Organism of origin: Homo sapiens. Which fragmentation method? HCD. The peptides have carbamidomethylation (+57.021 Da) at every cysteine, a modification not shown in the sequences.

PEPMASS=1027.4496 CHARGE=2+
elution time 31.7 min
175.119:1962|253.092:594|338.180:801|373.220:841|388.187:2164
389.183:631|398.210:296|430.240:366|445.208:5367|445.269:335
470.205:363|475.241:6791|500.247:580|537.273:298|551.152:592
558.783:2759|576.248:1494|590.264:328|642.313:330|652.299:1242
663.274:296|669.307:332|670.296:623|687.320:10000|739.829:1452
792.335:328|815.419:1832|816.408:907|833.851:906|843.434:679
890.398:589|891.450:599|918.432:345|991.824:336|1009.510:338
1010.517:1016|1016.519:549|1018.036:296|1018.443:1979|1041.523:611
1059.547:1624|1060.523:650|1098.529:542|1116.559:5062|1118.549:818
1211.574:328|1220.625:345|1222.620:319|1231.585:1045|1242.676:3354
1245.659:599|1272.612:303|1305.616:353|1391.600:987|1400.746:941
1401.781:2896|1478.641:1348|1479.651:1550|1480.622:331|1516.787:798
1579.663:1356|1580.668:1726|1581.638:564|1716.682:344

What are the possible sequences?
1) (-17.03)-QYLGMSCDGPFKPDHYR (confidence 99%)

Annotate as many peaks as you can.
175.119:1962 y1|253.092:594 internal DH|338.180:801 y2|373.220:841 internal PFK|388.187:2164 b3
389.183:631 internal LGMS|398.210:296 unknown|430.240:366 unknown|445.208:5367 b4|445.269:335 unknown
470.205:363 unknown|475.241:6791 y3|500.247:580 unknown|537.273:298 unknown|551.152:592 unknown
558.783:2759 y9++|576.248:1494 b5|590.264:328 y4|642.313:330 unknown|652.299:1242 unknown
663.274:296 b6|669.307:332 y5-H2O|670.296:623 y5-NH3|687.320:10000 y5|739.829:1452 y12++
792.335:328 unknown|815.419:1832 y6|816.408:907 unknown|833.851:906 y14++|843.434:679 unknown
890.398:589 y15++|891.450:599 unknown|918.432:345 unknown|991.824:336 unknown|1009.510:338 unknown
1010.517:1016 unknown|1016.519:549 unknown|1018.036:296 unknown|1018.443:1979 prec-H2O++|1041.523:611 y8-H2O
1059.547:1624 y8|1060.523:650 unknown|1098.529:542 unknown|1116.559:5062 y9|1118.549:818 unknown
1211.574:328 unknown|1220.625:345 unknown|1222.620:319 unknown|1231.585:1045 y10|1242.676:3354 unknown
1245.659:599 unknown|1272.612:303 unknown|1305.616:353 unknown|1391.600:987 y11|1400.746:941 unknown
1401.781:2896 unknown|1478.641:1348 y12|1479.651:1550 y12 isotope|1480.622:331 unknown|1516.787:798 unknown
1579.663:1356 b14|1580.668:1726 b14 isotope|1581.638:564 unknown|1716.682:344 unknown

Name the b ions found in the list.
b3, b4, b5, b6 and b14.

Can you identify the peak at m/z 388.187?
The signal at m/z 388.187 corresponds to b3, namely the first 3 residues (QYL), charge 1+.

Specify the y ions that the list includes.
y1, y2, y3, y4, y5, y6, y8, y9, y10, y11, y12, y14 and y15.

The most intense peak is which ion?
The peak at m/z 687.320 is y5: the last 5 residues (PDHYR), charge 1+.